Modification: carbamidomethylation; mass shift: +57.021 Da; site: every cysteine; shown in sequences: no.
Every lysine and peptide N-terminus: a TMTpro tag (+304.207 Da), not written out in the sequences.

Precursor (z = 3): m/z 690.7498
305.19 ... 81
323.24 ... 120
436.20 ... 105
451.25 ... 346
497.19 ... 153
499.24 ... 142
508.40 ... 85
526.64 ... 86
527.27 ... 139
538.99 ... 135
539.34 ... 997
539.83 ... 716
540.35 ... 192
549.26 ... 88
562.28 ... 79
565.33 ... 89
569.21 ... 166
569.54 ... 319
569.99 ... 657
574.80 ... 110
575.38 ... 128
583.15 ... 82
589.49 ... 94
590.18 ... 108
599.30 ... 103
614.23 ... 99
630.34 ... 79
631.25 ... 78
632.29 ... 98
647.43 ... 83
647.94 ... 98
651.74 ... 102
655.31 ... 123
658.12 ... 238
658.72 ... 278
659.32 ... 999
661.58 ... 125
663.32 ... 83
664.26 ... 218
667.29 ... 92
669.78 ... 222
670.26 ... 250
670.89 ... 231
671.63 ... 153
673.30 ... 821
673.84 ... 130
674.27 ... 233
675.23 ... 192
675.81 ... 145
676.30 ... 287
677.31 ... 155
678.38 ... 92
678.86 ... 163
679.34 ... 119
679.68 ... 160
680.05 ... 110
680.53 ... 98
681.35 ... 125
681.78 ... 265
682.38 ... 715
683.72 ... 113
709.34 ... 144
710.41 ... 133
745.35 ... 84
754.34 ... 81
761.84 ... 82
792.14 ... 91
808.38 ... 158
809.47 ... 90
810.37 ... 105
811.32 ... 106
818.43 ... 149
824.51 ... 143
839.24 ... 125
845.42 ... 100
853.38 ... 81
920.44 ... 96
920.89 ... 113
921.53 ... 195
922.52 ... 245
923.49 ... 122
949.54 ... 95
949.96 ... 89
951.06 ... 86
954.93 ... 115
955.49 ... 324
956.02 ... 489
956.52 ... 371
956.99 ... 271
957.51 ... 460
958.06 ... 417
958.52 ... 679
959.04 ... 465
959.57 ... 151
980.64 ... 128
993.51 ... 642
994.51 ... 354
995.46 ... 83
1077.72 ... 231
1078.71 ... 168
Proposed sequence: MLCVNAPPKK - confident, 99%
PTMs: only the fixed ones | Elemental formula: C74[13C]21H163N17[15N]6O22S2 | Precursor mass error: -1.7 ppm | Explained intensity: 19% | Protein match: Protein FAM98A (FAM98A, Q8NCA5) | Protein positions: 124-133 | Taxon: Homo sapiens
Identified fragments: b1 = 436.20, y1 = 451.25, y4^2 = 539.34, b2 = 549.26, a3 or y7^2 = 681.35, b3 = 709.34, b4 = 808.38, b4 13C = 809.47, b5 = 922.52, b5 13C = 923.49, y3 = 980.64, b6 = 993.51, b6 13C = 994.51, y4 = 1077.72, y4 13C = 1078.71

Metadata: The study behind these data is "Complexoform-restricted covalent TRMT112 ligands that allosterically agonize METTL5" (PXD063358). This one is from Homo sapiens. Chemical proteomic (activity-based protein profiling) study of bicyclopyrrolidine acrylamide stereoprobes to find proteins they engage stereoselectively in human cancer cells, leading to a TRMT112 ligand that acts only in the METTL5 complex. These runs are fractions of one TMT multiplex from protein-directed ABPP in Ramos cells pretreated with non-alkyne competitors or DMSO and then with stereomatched alkyne probes. The sample: strain: Ramos; material: cells; extract: streptavidin enrichment of probe-labelled proteins (protein-directed ABPP); method: TMT multiplex, MS3, Orbitrap; multiplexed conditions: DMSO or competitors FWG-1A, FWG-1B, FWG-2A, FWG-2B (50 µM, 3 h) followed by alkyne probes FWG-3A, FWG-3B, FWG-4A, FWG-4B (10 µM, 1 h); fraction: 01. The protein sample was treated with trypsin for digestion. Dissociation method: CID. Fragments were measured at unit resolution, so match them within 0.5 m/z.